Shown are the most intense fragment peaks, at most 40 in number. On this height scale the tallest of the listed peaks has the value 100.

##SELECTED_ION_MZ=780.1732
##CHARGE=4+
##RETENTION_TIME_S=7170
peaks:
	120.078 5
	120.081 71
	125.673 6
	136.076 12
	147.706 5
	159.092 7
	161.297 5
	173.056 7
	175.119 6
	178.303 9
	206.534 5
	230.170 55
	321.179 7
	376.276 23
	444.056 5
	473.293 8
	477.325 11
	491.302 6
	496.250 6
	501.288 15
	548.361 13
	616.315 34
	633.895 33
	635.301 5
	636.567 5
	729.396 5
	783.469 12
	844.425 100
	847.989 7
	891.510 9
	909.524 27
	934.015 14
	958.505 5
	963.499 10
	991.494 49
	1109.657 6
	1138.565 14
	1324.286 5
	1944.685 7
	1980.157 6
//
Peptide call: [TMT6plex]-GVDDLDFFIGDEAIDK[TMT6plex]PTYATK[TMT6plex]
P(correct): 0.99
Other possibilities: none
Modifications: a TMT 6/10/11-plex tag on the N-terminus, a TMT 6/10/11-plex tag on K16 and a TMT 6/10/11-plex tag on K22
Cleavages seen: 14 of 21
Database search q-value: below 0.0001
Organism: Mus musculus
Precursor neutral mass: 3116.664 Da
Order not shown by the fragments: G1-D3, G10-D11, A13-D15, P17-Y19
Marked peaks:
- imm(F), 120.08
- imm(Y), 136.08
- int(GD), 173.06
- cleaved tag, 230.17
- y1, 376.28
- a3, 473.29
- y2, 477.33
- b3, 501.29
- y3, 548.36
- b4, 616.32
- y7++, 633.90
- b5, 729.40
- y10++, 783.47
- b6, 844.43
- y11++, 847.99
- y6-H2O, 891.51
- y6, 909.52
- y13++, 934.02
- a7, 963.50
- b7, 991.49
- b8, 1138.57

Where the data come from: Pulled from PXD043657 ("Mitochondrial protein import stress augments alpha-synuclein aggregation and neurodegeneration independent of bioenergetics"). Species sampled: Mus musculus. Sample details: material: spinal cord, Triton X-100 insoluble fraction; extract: 0.5% Triton X-100 insoluble fraction. enzyme=trypsin. Recorded on Orbitrap Fusion Lumos.